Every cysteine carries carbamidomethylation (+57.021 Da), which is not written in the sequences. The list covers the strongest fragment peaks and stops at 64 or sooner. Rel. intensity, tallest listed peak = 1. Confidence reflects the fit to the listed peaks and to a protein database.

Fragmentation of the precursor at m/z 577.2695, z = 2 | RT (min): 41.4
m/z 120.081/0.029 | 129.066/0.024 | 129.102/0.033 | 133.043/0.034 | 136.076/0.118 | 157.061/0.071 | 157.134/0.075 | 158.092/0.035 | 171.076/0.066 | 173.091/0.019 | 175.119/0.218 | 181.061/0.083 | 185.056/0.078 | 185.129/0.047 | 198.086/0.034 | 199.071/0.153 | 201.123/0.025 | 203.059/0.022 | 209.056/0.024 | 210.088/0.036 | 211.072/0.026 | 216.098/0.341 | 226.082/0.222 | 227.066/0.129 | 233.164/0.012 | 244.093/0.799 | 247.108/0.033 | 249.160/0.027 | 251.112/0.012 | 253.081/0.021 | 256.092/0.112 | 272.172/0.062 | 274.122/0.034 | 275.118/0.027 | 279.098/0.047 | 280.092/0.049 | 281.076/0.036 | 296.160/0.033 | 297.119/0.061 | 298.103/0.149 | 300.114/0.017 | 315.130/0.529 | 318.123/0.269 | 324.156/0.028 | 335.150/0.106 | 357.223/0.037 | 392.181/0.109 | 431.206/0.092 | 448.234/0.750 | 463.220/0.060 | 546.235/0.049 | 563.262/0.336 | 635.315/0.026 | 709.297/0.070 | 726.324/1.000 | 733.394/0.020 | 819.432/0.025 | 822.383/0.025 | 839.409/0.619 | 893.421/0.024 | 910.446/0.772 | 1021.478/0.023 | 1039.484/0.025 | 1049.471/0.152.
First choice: NEAIYDICR 0.99
Mods: only the fixed ones
Elemental formula: C48H76N14O17S
Monoisotopic mass: 1152.5234 Da
Precursor mass error: +0.9 ppm
Backbone bonds with an ion: 8 of 8
Precursor neutral mass: 1152.524 Da
Residues the ladder does not order: none
Peak annotations:
726.324,y5
244.093,b2
910.446,y7
448.234,y3
839.409,y6
315.130,b3
216.098,a2
563.262,y4
318.123,y2-NH3
226.082,b2-H2O
175.119,y1
298.103,b3-NH3
227.066,b2-NH3
136.076,Y immonium
392.181,int IYD
335.150,y2
431.206,y3-NH3
157.134,int AI-CO
709.297,y5-NH3
297.119,b3-H2O
463.220,int AIYD
546.235,y4-NH3
185.129,int AI
279.098,int YD
158.092,y1-NH3
133.043,C(cam) immonium
274.122,int IC
822.383,y6-NH3
1039.484,y8
893.421,y7-NH3
1021.478,y8-H2O

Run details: Sample from Homo sapiens. Fragmentation | HCD.